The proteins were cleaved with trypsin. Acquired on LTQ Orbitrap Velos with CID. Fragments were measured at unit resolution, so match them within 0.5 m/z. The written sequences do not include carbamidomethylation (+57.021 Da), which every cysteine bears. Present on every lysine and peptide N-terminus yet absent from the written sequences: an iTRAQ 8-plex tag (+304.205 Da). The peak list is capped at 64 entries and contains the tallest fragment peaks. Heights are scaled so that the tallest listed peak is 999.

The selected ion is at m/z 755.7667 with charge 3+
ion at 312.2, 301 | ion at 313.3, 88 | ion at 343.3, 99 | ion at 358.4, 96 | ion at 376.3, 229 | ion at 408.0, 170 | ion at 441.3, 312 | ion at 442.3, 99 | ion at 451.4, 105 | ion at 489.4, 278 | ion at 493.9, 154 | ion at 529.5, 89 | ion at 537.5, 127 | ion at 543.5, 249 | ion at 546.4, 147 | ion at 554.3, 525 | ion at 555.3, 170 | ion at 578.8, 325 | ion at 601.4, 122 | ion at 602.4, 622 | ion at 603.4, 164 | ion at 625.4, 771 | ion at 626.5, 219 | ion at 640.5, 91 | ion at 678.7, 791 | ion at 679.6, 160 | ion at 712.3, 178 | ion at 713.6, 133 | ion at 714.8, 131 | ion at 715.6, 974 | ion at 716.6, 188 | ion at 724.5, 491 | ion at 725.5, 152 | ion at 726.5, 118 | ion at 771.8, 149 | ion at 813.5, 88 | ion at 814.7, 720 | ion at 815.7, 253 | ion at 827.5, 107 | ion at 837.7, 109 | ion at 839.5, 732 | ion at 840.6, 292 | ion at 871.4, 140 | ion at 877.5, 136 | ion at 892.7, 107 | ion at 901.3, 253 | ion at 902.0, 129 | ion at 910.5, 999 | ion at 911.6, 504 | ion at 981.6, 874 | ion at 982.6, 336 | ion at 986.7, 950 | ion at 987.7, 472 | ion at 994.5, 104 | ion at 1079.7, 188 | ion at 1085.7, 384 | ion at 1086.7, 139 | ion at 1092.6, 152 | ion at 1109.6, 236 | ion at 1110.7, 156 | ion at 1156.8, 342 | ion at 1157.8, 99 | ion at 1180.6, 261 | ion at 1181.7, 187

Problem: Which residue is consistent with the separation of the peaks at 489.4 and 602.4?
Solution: The match is leucine or isoleucine (L/I): gap 113.0, residue mass 113.1.

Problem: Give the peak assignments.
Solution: {"y2": 312.2, "b1": 376.3, "y3": 441.3, "y3 13C": 442.3, "b2": 489.4, "y4": 554.3, "b9(2+)": 578.8, "b3": 602.4, "b3 13C": 603.4, "y5": 625.4, "y5 13C": 626.5, "y12(2+)": 640.5, "b11(2+)": 678.7, "b4": 715.6, "b4 13C": 716.6, "y6": 724.5, "y6 13C": 725.5, "b13(2+)": 771.8, "b5": 814.7, "b5 13C": 815.7, "y7": 839.5, "y7 13C": 840.6, "y8": 910.5, "y8 13C": 911.6, "y9": 981.6, "y9 13C": 982.6, "b7": 986.7, "b7 13C": 987.7, "b8": 1085.7, "b8 13C": 1086.7, "y10-NH3": 1092.6, "y10": 1109.6, "y10 13C": 1110.7, "b9": 1156.8, "b9 13C": 1157.8, "y11": 1180.6, "y11 13C": 1181.7}

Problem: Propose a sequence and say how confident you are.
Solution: ALLLVGDVAQAADVAIEHR [99%]

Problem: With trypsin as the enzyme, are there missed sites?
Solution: Zero missed sites.

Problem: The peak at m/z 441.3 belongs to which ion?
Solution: m/z 441.3, ion y3, the last 3 residues (EHR), charge 1+.

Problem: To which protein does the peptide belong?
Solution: Vacuolar protein sorting-associated protein 16 homolog (Vps16, A6HQ90, Rattus norvegicus), residues 787 to 805.